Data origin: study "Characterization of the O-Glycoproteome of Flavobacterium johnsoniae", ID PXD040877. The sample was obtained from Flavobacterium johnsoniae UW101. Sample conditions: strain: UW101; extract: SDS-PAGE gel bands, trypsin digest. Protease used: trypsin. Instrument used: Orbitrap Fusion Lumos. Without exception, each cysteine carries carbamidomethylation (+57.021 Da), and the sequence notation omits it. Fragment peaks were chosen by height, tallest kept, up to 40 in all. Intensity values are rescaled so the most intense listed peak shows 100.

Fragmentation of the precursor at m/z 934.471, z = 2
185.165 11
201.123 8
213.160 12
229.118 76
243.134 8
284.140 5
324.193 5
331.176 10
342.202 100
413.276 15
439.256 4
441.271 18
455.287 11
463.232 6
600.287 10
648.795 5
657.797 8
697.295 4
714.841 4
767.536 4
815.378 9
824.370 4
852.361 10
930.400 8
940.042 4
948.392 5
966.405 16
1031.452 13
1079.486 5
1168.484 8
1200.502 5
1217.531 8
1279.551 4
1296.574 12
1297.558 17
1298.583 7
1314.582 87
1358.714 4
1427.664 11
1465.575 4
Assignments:
463.232: y3
600.287: y4
815.378: y6
930.400: y7
1031.452: y8
1217.531: y9
1314.582: y10
657.797: y10++
1427.664: y11
229.118: b2
342.202: b3
441.271: b4
331.176: y2-H2O
1200.502: y9-NH3
1296.574: y10-H2O
1297.558: y10-NH3
648.795: y10-H2O++
324.193: b3-H2O
201.123: a2
413.276: a4
185.165: LV-CO internal
213.160: LV internal
243.134: EL internal
284.140: PW internal
455.287: ELVL internal
Putative peptide: VELVLPWTDNTHNW(ox)K
Match confidence: very low
Not ruled out: VEIVLPWTDNTHNW(ox)K (very low)